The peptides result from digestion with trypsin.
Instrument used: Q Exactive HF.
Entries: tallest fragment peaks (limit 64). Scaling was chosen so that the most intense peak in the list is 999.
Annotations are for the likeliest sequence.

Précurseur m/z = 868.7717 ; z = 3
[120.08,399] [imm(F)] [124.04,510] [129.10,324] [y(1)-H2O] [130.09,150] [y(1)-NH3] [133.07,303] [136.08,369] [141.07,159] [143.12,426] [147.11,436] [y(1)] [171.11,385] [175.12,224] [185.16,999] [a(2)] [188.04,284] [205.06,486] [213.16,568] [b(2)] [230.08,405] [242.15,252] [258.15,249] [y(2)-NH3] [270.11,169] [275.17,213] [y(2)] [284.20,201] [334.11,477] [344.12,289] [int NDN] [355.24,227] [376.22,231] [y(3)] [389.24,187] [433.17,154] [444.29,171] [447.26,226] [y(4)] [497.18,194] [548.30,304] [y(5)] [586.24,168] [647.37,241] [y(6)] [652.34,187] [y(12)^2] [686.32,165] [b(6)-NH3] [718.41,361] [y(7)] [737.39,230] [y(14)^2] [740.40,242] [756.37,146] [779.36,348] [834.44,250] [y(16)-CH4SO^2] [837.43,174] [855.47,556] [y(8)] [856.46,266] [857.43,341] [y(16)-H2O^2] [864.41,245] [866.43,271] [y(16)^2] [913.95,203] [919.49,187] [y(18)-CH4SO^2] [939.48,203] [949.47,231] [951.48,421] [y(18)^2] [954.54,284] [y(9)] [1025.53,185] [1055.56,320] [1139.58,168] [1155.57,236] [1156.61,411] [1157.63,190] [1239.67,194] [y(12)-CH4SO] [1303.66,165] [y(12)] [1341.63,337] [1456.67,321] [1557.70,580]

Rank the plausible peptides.
VLNDNFGIEEGLM(ox)TTVHAVTATQK
Confidence in the match: very strong

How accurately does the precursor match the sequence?
The m/z should be 868.7706 in theory, so the error is +1.2 ppm.

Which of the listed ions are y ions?
y1, y2, y3, y4, y5, y6, y7, y8, y9, y12, y14, y16 and y18.